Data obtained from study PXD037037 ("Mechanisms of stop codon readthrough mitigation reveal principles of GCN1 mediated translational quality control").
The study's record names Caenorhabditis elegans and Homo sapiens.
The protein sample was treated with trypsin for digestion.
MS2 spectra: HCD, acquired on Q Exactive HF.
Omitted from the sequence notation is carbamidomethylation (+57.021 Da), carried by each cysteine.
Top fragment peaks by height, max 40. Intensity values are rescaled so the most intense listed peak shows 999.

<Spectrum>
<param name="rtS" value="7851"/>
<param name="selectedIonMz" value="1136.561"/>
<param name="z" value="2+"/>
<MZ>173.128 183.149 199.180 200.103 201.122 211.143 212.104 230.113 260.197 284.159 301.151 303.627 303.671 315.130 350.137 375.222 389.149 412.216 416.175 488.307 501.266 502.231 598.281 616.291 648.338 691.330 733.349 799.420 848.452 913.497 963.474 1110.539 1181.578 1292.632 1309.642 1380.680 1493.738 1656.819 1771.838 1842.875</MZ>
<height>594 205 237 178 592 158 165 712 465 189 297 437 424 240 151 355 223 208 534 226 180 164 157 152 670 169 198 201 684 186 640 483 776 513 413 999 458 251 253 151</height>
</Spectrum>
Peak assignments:
a2 173.13
int QA 200.10
b2 201.12
int TQ-H2O 212.10
int TQ 230.11
y2 260.20
b3-H2O 284.16
int TQA 301.15
int QAD 315.13
y3 375.22
int CLD 389.15
b4-H2O 412.22
int TQAD 416.18
y4 488.31
b5 501.27
int LCLD 502.23
b6-H2O 598.28
b6 616.29
y5 648.34
y7 848.45
b9 963.47
y9 1110.54
y10 1181.58
b12 1309.64
y12 1380.68
y13 1493.74
y14 1656.82
y15 1771.84
y16 1842.88
Call: TVTQADYLAQAFDSLCLDLK
Probability: 99%
Modified residues: only the fixed ones
Bonds covered: 15 of 19
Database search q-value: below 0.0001
Protein: Coiled-coil domain-containing protein 138 (CCDC138, Q96M89)
Protein positions: 502-521
Neutral mass: 2271.107 Da